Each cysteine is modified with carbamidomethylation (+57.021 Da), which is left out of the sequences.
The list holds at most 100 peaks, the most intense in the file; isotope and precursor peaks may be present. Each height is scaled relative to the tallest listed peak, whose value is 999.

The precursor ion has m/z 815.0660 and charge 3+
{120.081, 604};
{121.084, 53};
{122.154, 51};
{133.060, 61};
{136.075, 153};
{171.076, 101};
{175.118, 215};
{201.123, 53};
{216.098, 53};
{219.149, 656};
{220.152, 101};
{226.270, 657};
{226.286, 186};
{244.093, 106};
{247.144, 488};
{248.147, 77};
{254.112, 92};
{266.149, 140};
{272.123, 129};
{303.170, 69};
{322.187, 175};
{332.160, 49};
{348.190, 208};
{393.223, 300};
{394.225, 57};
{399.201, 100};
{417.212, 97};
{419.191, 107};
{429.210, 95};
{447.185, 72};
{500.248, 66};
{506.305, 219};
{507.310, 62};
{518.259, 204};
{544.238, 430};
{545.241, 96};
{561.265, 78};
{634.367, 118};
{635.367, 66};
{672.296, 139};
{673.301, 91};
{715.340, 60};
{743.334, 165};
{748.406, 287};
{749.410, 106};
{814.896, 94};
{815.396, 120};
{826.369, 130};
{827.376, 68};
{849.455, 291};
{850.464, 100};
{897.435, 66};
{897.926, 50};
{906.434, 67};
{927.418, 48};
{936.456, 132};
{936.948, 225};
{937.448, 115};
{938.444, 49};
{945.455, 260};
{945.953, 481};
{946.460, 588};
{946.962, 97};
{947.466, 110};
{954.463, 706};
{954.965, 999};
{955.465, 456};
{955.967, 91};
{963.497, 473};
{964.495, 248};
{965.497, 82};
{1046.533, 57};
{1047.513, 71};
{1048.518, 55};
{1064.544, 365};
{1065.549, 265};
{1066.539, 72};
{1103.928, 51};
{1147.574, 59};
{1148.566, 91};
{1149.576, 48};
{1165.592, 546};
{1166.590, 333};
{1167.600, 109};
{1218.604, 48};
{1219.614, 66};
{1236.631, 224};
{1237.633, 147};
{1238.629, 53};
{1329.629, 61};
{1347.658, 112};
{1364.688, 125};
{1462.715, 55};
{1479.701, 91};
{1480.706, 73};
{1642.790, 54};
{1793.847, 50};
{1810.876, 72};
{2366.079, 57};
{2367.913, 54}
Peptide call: FVTSTPPAYDQATTNTNQLAFR
Match probability: 99%
Modifications: none; Elemental formula: C108H163N29O36; Calculated monoisotopic mass: 2442.1816 Da; Matched intensity: 78%; Bonds covered: 18 of 21; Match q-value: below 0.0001; Observed mass: 2442.176 Da
Explained peaks: imm(F) = 120.081 | imm(F) isotope = 121.084 | imm(Y) = 136.075 | y_1 = 175.118 | internal-VT = 201.123 | internal-TN = 216.098 | a_2 = 219.149 | a_2 isotope = 220.152 | internal-DQ = 244.093 | b_2 = 247.144 | b_2 isotope = 248.147 | internal-PPA = 266.149 | y_2 = 322.187 | internal-PAY = 332.160 | b_3 = 348.190 | y_3 = 393.223 | y_3 isotope = 394.225 | b_4-H2O = 417.212 | internal-PPAY = 429.210 | internal-PAYD = 447.185 | y_4 = 506.305 | y_4 isotope = 507.310 | b_5-H2O = 518.259 | internal-PPAYD = 544.238 | internal-PPAYD isotope = 545.241 | y_5 = 634.367 | y_5 isotope = 635.367 | internal-PPAYDQ = 672.296 | internal-PPAYDQ isotope = 673.301 | y_6 = 748.406 | y_6 isotope = 749.410 | y_7 = 849.455 | y_7 isotope = 850.464 | y_17-H2O²⁺ = 945.455 | y_17-NH3²⁺ = 945.953 | y_17-NH3²⁺ isotope = 946.460 | y_17-NH3²⁺ 2nd isotope = 946.962 | y_17-NH3²⁺ 3rd isotope = 947.466 | y_17²⁺ = 954.463 | y_17²⁺ isotope = 954.965 | y_17²⁺ 2nd isotope = 955.465 | y_17²⁺ 3rd isotope = 955.967 | y_8 = 963.497 | y_8 isotope = 964.495 | y_8 2nd isotope = 965.497 | y_9-H2O = 1046.533 | y_9-NH3 = 1047.513 | y_9-NH3 isotope = 1048.518 | y_9 = 1064.544 | y_9 isotope = 1065.549 | y_10-H2O = 1147.574 | y_21²⁺ = 1148.566 | y_10 = 1165.592 | y_10 isotope = 1166.590 | y_10 2nd isotope = 1167.600 | y_11-NH3 = 1219.614 | y_11 = 1236.631 | y_11 isotope = 1237.633 | y_11 2nd isotope = 1238.629 | y_12-NH3 = 1347.658 | y_12 = 1364.688 | y_14 = 1642.790 | y_16-NH3 = 1793.847 | y_16 = 1810.876

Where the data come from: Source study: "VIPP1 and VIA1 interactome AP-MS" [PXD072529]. Species listed for the study: Synechocystis sp. PCC 6803 and Chlamydomonas reinhardtii. Conditions of this sample: extract: co-immunoprecipitation eluate, in-gel trypsin digest. Protease for the digest: trypsin. Fragmentation technique: HCD.